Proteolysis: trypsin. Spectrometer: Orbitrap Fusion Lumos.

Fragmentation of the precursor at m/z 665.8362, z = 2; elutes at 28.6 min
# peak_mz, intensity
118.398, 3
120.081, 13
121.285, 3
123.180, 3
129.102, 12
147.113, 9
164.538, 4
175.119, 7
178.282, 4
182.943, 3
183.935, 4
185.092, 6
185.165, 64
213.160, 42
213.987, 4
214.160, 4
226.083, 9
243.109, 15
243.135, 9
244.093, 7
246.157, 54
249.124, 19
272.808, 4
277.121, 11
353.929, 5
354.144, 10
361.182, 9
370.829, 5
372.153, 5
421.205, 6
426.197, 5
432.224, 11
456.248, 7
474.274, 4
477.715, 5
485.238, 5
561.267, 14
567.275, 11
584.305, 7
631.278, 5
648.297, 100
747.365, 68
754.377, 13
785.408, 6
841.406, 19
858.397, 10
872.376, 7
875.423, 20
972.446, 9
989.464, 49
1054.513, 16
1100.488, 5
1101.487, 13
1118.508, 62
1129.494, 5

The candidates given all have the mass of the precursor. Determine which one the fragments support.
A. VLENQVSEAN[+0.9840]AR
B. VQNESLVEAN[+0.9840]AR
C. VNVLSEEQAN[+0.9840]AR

It's A: VLENQVSEAN[+0.9840]AR.

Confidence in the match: 99%
Fragment ions: [(175.119, "y1"), (185.165, "a2"), (213.160, "b2"), (226.083, "internal EN-H2O"), (243.109, "internal NQ"), (243.135, "internal LE"), (244.093, "internal EN"), (246.157, "y2"), (354.144, "internal ENQ-H2O"), (361.182, "y3"), (372.153, "internal ENQ"), (432.224, "y4"), (456.248, "b4"), (485.238, "internal LENQ"), (561.267, "y5"), (567.275, "b5-NH3"), (584.305, "b5"), (631.278, "y6-NH3"), (648.297, "y6"), (747.365, "y7"), (858.397, "y8-NH3"), (875.423, "y8"), (972.446, "y9-NH3"), (989.464, "y9"), (1100.488, "y10-H2O"), (1101.487, "y10-NH3"), (1118.508, "y10")]